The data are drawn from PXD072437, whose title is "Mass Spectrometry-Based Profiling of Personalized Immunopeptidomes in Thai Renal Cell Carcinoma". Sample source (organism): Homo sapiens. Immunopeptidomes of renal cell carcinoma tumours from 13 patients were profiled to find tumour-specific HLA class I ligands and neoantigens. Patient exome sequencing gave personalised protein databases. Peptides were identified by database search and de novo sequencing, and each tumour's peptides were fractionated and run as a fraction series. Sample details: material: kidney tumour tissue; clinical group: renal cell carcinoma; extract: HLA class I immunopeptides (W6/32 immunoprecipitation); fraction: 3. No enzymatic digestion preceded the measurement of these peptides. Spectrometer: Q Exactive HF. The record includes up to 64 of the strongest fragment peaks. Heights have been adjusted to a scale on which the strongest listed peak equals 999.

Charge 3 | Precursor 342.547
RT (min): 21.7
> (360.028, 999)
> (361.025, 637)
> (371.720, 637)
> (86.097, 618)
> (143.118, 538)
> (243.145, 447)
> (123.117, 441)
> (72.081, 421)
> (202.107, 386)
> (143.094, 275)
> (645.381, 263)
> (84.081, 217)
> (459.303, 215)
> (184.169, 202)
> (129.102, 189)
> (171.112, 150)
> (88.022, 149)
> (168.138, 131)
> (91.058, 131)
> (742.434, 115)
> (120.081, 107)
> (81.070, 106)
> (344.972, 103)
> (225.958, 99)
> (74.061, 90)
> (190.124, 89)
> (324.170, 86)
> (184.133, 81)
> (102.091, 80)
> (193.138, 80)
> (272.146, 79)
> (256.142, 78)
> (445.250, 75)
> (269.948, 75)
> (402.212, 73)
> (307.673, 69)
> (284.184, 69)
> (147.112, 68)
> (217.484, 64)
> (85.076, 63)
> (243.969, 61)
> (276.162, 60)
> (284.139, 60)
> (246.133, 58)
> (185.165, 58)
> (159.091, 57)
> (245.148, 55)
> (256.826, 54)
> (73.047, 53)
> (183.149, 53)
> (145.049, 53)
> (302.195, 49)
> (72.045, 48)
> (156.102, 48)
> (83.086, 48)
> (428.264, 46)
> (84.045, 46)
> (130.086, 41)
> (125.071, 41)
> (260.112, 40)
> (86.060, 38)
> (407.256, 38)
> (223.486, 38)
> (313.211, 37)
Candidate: AVIPWGVRK, 99%
Theoretical neutral mass: 1024.6182 Da
Cleavages seen: 5 of 8
Source protein: Beta-klotho (KLB, Q86Z14)
Protein's organism: Homo sapiens
Stretches of unproven order: A1-V2, G6-R8
Fragment ions: 147.112 is y1, 74.061 is y1²⁺, 459.303 is y4, 645.381 is y5, 742.434 is y6, 371.720 is y6²⁺, 428.264 is y7²⁺, 171.112 is b2, 129.102 is y1-H2O, 130.086 is y1-NH3, 143.118 is a2, 72.081 is immonium V, 84.081 is immonium K-NH3, 86.097 is immonium L/I, 159.091 is immonium W